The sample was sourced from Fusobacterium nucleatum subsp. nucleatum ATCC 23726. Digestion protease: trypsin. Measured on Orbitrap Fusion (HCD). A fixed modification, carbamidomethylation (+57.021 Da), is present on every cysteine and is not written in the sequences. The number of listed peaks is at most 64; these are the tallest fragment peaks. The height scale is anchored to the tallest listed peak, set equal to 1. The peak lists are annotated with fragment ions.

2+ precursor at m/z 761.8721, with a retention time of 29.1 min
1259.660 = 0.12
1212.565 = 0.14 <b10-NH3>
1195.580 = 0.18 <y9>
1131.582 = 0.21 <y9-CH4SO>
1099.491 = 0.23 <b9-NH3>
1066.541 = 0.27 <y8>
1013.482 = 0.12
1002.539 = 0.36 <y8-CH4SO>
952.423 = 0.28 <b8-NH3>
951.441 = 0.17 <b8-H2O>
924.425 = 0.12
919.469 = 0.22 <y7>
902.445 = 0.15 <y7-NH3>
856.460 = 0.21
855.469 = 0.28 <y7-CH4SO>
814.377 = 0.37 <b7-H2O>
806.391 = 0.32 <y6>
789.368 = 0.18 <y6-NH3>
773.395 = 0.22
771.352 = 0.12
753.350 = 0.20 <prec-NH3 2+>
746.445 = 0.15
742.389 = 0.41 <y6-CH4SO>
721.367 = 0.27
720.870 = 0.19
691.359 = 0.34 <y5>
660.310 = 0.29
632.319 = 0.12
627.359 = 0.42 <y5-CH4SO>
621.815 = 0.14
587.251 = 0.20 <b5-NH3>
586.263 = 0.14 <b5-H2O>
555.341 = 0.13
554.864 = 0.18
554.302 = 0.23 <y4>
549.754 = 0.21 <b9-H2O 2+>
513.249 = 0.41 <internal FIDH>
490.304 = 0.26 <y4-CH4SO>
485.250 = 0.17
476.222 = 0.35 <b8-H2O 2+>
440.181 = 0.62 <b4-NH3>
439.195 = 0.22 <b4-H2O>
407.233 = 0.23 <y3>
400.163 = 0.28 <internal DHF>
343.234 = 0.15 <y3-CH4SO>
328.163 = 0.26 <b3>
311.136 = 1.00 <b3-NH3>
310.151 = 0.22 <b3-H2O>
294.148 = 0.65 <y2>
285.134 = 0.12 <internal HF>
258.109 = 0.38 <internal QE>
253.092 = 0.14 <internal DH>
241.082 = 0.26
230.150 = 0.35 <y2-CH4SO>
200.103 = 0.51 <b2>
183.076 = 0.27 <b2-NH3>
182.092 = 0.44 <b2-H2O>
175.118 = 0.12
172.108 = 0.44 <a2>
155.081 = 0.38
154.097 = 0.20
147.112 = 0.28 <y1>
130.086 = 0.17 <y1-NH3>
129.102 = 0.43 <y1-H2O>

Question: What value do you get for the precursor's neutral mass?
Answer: Multiplying (m/z − 1.00728) by 2 gives a neutral mass of 1521.730 Da.

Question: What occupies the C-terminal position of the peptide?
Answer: Lysine (K)

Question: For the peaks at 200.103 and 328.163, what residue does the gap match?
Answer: Gap: 128.060 | Match: glutamine (Q) | Residue mass: 128.059

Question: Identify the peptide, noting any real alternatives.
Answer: QAQEFIDHFIM[Oxidation]K [0.99]

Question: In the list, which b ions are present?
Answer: b2 and b3.